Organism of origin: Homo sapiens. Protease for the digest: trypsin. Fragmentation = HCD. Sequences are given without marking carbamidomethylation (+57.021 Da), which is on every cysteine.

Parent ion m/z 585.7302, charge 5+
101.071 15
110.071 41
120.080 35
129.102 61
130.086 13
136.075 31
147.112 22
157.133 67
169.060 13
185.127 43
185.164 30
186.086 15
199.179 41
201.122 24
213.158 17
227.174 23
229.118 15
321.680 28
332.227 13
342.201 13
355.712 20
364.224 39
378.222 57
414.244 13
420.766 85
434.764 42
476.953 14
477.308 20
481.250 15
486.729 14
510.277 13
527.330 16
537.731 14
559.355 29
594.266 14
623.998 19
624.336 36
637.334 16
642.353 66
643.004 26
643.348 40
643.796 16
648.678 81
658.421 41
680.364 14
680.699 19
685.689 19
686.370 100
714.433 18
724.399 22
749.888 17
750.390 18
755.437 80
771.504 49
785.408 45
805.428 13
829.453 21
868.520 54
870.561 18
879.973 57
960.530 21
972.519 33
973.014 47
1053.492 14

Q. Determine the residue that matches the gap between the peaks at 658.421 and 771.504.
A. The spacing comes out at 113.083. That corresponds to leucine or isoleucine (L/I), residue mass 113.084.

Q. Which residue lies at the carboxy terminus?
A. K = lysine.

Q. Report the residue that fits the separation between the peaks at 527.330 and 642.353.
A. The spacing of 115.023 matches aspartate (D), whose residue mass is 115.027.

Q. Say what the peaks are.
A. imm(Q) = 101.071 | imm(H) = 110.071 | y1-H2O+ = 129.102 | y1-NH3+ = 130.086 | imm(Y) = 136.075 | y1+ = 147.112 | int. VL-CO = 185.164 | int. GQ = 186.086 | int. LL-CO = 199.179 | int. ID-CO = 201.122 | int. VL = 213.158 | int. LL = 227.174 | int. ID = 229.118 | b5++ = 321.680 | y3+ = 332.227 | int. IDL = 342.201 | b6++ = 378.222 | b3+ = 414.244 | b7++ = 434.764 | b4+ = 527.330 | y5+ = 559.355 | b5+ = 642.353 | y17+++ = 648.678 | y6+ = 658.421 | b17+++ = 685.689 | y18+++ = 686.370 | b6+ = 755.437 | y7+ = 771.504 | y14++ = 829.453 | b7+ = 868.520 | y15++ = 879.973 | y17++ = 972.519 | y17++ 13C = 973.014

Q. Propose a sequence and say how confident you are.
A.
#1 RKEIDLLLGQTDDTRYHVLVNLGKK (confidence 99%)

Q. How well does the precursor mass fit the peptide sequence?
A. The error is -3.3 ppm relative to the theoretical m/z of 585.7321.

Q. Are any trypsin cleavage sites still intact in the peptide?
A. Number missed: 4, directly after R1, K2, R15 and K24.

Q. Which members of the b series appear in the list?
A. b3, b4, b5, b6, b7 and b17.